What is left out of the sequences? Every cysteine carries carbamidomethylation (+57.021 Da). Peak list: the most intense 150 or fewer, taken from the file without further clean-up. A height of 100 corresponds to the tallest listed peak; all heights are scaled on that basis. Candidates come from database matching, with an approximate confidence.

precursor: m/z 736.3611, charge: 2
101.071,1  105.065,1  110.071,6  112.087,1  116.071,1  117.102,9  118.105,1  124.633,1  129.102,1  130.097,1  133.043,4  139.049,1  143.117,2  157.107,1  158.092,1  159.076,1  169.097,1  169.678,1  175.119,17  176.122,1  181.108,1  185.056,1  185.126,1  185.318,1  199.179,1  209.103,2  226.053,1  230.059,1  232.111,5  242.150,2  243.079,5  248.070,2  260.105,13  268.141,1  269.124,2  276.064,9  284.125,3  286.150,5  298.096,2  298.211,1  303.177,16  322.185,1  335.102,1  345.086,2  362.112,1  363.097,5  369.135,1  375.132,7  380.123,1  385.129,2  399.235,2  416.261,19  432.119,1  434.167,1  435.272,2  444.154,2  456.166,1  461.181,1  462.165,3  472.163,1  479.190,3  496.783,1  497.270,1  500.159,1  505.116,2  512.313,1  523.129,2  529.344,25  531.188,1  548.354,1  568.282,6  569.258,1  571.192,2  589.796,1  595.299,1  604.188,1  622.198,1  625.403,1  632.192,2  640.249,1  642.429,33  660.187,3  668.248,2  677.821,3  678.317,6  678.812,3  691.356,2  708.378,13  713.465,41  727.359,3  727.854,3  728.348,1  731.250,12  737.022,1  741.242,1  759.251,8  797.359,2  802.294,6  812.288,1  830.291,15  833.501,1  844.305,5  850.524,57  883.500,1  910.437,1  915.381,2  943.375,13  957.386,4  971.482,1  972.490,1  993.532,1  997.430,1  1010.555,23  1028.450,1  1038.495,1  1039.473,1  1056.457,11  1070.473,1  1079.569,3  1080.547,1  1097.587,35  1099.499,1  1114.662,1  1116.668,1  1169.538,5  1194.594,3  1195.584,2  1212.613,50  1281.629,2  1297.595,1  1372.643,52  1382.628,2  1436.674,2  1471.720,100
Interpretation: VCDSCHALLIQR
Conf.: firm
Alternatives: none
Modifications: only the fixed ones | Calculated monoisotopic mass: 1470.7072 Da | Precursor mass error: +0.3 ppm | Matched intensity: 84% | Backbone bonds with an ion: 11 of 11 | Precursor neutral mass: 1470.708 Da
Identified fragments: 1471.720 -> prec | 850.524 -> y7 | 1372.643 -> y11 | 1212.613 -> y10 | 713.465 -> y6 | 1097.587 -> y9 | 642.429 -> y5 | 529.344 -> y4 | 1010.555 -> y8 | 416.261 -> y3 | 175.119 -> y1 | 303.177 -> y2 | 830.291 -> b7 | 260.105 -> b2 | 943.375 -> b8 | 1056.457 -> b9 | 276.064 -> int. CD | 759.251 -> b6 | 375.132 -> b3 | 678.317 -> y11-NH3^2 | 802.294 -> a7 | 110.071 -> Imm-H | 232.111 -> a2 | 286.150 -> y2-NH3 | 363.097 -> int. CDS | 1169.538 -> b10 | 133.043 -> Imm-C(cam) | 727.854 -> prec-H2O^2 M+1 | 727.359 -> prec-H2O^2 | 1194.594 -> y10-H2O | 1079.569 -> y9-H2O | 677.821 -> y11-H2O^2 | 462.165 -> b4 | 209.103 -> int. HA | 385.129 -> int. SCH | 915.381 -> a8 | 444.154 -> b4-H2O | 298.096 -> int. CH | 248.070 -> int. SC | 345.086 -> int. CDS-H2O | 523.129 -> int. CDSC | 242.150 -> int. IQ | 435.272 -> int. HALL | 399.235 -> y3-NH3 | 1297.595 -> b11 | 833.501 -> y7-NH3 | 993.532 -> y8-NH3 | 622.198 -> b5 | 298.211 -> int. ALL | 158.092 -> y1-NH3 | 497.270 -> y8-NH3^2 | 456.166 -> int. SCHA | 176.122 -> y1 M+1 | 322.185 -> int. HAL | 604.188 -> b5-H2O | 434.167 -> a4 | 112.087 -> Imm-R-NH3 | 741.242 -> b6-H2O | 101.071 -> Imm-Q | 512.313 -> y4-NH3 | 369.135 -> int. CHA | 625.403 -> y5-NH3 | 230.059 -> int. SC-H2O | 185.126 -> int. AL | 157.107 -> y1-H2O | 181.108 -> int. HA-CO

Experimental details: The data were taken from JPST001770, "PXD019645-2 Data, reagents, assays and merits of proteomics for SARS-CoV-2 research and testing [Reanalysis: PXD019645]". The proteins had been digested by trypsin. The instrument in this experiment was Orbitrap Fusion Lumos.